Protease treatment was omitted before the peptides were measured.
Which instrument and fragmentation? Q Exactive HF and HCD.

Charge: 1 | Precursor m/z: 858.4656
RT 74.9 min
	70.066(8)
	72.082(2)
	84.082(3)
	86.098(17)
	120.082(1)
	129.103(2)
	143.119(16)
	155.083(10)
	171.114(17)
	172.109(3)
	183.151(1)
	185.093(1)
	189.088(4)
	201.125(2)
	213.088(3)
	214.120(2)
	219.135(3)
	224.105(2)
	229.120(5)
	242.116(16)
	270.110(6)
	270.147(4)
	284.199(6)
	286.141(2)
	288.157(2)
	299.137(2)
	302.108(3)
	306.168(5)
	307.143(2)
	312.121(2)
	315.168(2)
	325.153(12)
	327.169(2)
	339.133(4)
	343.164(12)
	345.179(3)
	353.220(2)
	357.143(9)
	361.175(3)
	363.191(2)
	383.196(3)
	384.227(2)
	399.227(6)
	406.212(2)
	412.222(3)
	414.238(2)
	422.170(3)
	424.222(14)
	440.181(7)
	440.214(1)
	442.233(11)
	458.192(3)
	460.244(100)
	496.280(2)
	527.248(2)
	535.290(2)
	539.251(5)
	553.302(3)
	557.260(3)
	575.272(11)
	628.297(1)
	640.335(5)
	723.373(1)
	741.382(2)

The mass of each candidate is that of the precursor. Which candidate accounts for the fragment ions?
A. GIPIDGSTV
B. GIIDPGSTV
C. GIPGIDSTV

GIIDPGSTV, candidate B. In terms of matched b and y ions, the counts are 8 for A, 12 for B and 6 for C.

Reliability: 0.99
Explained peaks: imm. P 70.066 | imm. V 72.082 | imm. L/I 86.098 | a2 143.119 | internal-PG 155.083 | b2 171.114 | internal-DP-CO 185.093 | internal-ST 189.088 | y2-H2O 201.125 | internal-DP 213.088 | y2 219.135 | internal-PGS-H2O 224.105 | internal-ID 229.120 | internal-PGS 242.116 | internal-DPG 270.110 | b3 284.199 | y3-H2O 288.157 | y3 306.168 | internal-PGST 343.164 | y4-H2O 345.179 | internal-DPGS 357.143 | y4 363.191 | internal-IDPG 383.196 | b4 399.227 | y5-H2O 442.233 | y5 460.244 | b5 496.280 | b6-H2O 535.290 | b6 553.302 | y6-H2O 557.260 | y6 575.272 | b7 640.335 | b8-H2O 723.373 | b8 741.382